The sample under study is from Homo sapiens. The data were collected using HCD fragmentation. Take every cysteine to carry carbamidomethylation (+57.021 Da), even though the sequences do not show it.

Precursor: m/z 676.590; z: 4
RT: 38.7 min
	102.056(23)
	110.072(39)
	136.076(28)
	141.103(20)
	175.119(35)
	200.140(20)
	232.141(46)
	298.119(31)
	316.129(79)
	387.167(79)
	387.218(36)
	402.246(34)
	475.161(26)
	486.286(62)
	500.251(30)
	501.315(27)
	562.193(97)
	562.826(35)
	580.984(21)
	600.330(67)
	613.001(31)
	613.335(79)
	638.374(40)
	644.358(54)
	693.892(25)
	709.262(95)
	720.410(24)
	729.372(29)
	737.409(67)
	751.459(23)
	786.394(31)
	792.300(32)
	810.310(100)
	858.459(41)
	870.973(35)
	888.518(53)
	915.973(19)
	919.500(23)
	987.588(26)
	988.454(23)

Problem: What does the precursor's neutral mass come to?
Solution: With 1.00728 as the proton mass, (m/z − 1.00728) × 4 = 2702.331 Da.

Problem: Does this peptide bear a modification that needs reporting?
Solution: Negative.

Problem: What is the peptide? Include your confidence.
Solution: {"RMVVNEGSDGGQSVYHVHLHVLGGR": "very likely"}

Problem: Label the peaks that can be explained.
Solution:
102.06: immonium E
110.07: immonium H
136.08: immonium Y
175.12: y1
232.14: y2
387.22: b3
402.25: y4
486.29: b4
501.32: y5
562.83: y10++
600.33: b5
638.37: y6
644.36: y11++
693.89: y12++
729.37: b6
737.41: y13++
751.46: y7
786.39: b7
858.46: y16++
888.52: y8
915.97: y17++
987.59: y9
988.45: b9

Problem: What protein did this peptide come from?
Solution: Adenosine 5'-monophosphoramidase HINT1 (HINT1, P49773), residues 95 to 119.